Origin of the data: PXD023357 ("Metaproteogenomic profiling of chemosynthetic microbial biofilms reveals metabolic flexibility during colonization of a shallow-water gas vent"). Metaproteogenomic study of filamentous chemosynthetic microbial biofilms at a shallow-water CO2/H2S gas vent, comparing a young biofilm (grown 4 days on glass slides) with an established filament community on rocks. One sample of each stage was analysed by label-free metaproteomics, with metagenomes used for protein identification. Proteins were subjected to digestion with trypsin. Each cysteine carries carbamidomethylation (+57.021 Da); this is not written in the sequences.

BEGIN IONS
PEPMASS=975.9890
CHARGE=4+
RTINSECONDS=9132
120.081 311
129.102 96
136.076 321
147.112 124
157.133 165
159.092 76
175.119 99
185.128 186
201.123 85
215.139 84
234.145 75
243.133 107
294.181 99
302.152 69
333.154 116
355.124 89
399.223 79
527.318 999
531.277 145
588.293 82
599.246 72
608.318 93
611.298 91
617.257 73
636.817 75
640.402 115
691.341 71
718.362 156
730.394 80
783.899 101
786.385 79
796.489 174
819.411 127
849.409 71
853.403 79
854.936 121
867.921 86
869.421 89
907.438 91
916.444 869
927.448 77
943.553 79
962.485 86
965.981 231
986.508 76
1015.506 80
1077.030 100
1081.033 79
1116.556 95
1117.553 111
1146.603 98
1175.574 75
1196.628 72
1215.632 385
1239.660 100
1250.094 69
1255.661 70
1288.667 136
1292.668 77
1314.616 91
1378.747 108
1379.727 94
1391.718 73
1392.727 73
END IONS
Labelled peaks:
916.444,y18++
1215.632,y12+
136.076,immonium Y
120.081,immonium F
965.981,y19++
531.277,y10++
1117.553,b11+ 13C
175.119,y1+
1116.556,b11+
608.318,y12++
611.298,y18+++
907.438,y18-H2O++
867.921,y17++
962.485,y9+
201.123,b2+
730.394,b7+
1015.506,y20++
1081.033,y21++
617.257,internal PTEGTM
849.409,y8+
302.152,internal VAM
Candidate: VTITDTVSGLESGYFVAMVVPTEGTMPGVLANSHHAGR
Confidence: highly likely
Elemental formula: C170H270N46O55S2
Matched intensity: 41%
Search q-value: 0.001
Order not shown by the fragments: V1-T2, I3-V7, S8-E11, S12-A17, T22-M26, P27-G28, A31-G37